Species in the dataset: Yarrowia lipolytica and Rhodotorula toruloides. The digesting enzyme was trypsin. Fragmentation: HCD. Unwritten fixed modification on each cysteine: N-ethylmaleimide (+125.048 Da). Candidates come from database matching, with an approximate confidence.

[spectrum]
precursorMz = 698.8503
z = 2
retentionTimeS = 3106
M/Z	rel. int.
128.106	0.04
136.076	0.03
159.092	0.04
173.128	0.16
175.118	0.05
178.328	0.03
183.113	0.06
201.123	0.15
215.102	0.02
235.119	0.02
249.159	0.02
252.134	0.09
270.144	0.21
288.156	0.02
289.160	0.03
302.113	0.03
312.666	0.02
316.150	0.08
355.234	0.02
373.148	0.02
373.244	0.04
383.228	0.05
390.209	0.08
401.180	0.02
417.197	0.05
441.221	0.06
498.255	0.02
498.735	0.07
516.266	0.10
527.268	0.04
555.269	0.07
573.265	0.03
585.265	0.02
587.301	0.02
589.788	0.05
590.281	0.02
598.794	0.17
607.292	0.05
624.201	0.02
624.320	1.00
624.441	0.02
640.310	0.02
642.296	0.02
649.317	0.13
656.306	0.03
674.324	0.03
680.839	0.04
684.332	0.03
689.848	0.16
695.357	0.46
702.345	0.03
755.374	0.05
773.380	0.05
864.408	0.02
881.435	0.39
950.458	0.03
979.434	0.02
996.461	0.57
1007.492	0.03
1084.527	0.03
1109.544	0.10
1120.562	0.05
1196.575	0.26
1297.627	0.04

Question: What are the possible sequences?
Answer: VTSIDWAPHTNR, probability 0.99

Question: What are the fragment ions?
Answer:
imm W	159.092
a2	173.128
y1	175.118
b2-H2O	183.113
b2	201.123
int. PH	235.119
b3-H2O	270.144
b3	288.156
y2	289.160
int. DW	302.113
int. SID	316.150
int. DWA	373.148
b4-H2O	383.228
y3	390.209
int. TSID	417.197
y7++	441.221
b5-H2O	498.255
y8++	498.735
b5	516.266
y4	527.268
y10-H2O++	589.788
y10-NH3++	590.281
y10++	598.794
y5-NH3	607.292
y5	624.320
y11-H2O++	640.310
y11++	649.317
b6-H2O	684.332
p-H2O++	689.848
y6	695.357
b6	702.345
b7-H2O	755.374
b7	773.380
y7-NH3	864.408
y7	881.435
y8-NH3	979.434
y8	996.461
b9	1007.492
y9	1109.544
y10	1196.575
y11	1297.627

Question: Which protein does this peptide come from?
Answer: Arp2/3 complex 41 kDa subunit (FGENESH: predicted gene_9.116, A0A0K3CGT4, Rhodotorula toruloides), residues 56 to 67 (not unique: other genes encoding it, 1).

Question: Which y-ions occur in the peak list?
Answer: y1, y2, y3, y4, y5, y6, y7, y8, y9, y10 and y11.